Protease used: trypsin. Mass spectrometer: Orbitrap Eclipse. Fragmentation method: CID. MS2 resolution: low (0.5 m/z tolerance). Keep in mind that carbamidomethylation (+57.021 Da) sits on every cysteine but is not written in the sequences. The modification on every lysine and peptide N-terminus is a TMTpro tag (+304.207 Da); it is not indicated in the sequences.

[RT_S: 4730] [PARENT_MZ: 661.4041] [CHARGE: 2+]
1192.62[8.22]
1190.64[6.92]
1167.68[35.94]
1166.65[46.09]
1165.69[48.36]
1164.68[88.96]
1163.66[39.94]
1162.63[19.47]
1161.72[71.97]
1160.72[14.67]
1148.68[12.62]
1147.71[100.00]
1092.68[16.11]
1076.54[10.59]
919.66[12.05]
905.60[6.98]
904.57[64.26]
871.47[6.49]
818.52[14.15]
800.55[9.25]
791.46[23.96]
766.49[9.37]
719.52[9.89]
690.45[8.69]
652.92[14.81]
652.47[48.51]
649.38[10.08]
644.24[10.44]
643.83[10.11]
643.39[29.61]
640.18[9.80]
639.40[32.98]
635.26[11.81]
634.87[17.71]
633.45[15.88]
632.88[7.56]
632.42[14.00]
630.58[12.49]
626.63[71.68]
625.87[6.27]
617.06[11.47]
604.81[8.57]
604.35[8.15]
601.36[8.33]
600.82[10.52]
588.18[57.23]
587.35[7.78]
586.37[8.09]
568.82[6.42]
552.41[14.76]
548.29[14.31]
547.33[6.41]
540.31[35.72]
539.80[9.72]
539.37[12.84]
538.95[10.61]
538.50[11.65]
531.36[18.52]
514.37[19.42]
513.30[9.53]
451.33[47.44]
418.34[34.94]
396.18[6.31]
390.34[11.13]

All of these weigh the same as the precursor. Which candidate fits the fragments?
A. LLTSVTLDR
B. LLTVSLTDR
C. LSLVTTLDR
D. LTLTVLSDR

Answer A: LLTSVTLDR.

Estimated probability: 99%
Annotation: 1147.71 = b8, 904.57 = y8, 652.47 = parent-H2O++, 418.34 = b1, 791.46 = y7, 531.36 = b2, 818.52 = b5, 632.42 = b3, 1148.68 = b8 13C, 919.66 = b6, 390.34 = a1, 719.52 = b4, 513.30 = b2-H2O, 800.55 = b5-H2O, 690.45 = y6, 586.37 = y5-NH3, 905.60 = y8 13C, 396.18 = y7++